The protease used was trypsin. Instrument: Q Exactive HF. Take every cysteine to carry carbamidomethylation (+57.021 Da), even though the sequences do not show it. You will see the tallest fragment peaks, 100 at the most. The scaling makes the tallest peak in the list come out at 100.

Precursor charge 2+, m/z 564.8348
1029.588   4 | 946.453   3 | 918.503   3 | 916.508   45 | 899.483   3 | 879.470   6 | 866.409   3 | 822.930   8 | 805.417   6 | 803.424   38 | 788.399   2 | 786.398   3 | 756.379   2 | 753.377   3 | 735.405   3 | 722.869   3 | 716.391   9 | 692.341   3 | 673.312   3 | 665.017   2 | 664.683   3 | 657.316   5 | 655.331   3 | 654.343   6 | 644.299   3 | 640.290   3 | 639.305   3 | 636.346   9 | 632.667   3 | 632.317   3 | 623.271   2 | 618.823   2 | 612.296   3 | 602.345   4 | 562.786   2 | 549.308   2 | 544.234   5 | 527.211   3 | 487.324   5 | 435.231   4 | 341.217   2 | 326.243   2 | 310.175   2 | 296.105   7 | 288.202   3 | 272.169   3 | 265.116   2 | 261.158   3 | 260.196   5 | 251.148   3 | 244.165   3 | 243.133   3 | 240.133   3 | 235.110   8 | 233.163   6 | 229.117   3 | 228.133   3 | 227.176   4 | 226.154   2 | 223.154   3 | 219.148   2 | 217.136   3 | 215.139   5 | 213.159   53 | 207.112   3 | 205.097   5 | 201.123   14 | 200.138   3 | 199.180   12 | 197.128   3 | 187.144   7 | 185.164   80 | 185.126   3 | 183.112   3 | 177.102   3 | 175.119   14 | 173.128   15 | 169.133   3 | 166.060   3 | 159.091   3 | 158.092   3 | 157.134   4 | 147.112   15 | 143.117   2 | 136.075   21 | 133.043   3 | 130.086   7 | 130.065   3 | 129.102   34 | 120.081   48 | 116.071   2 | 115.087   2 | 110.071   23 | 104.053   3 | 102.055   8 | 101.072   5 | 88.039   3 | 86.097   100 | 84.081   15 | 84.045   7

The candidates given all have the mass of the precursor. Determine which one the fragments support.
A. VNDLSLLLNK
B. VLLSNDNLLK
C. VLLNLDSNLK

B, which is VLLSNDNLLK.

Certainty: 99%
Fragment ions: 147.112 (y1); 260.196 (y2); 487.324 (y4); 602.345 (y5); 716.391 (y6); 803.424 (y7); 916.508 (y8); 1029.588 (y9); 213.159 (b2); 326.243 (b3); 756.379 (b7); 129.102 (y1-H2O); 130.086 (y1-NH3); 786.398 (y7-NH3); 899.483 (y8-NH3); 185.164 (a2); 173.128 (int. LS-CO); 183.112 (int. LS-H2O); 199.180 (int. LL-CO); 200.138 (int. NL-CO); 201.123 (int. LS); 227.176 (int. LL); 228.133 (int. NL); 341.217 (int. NLL); 84.081 (imm. K-NH3); 86.097 (imm. L/I); 88.039 (imm. D)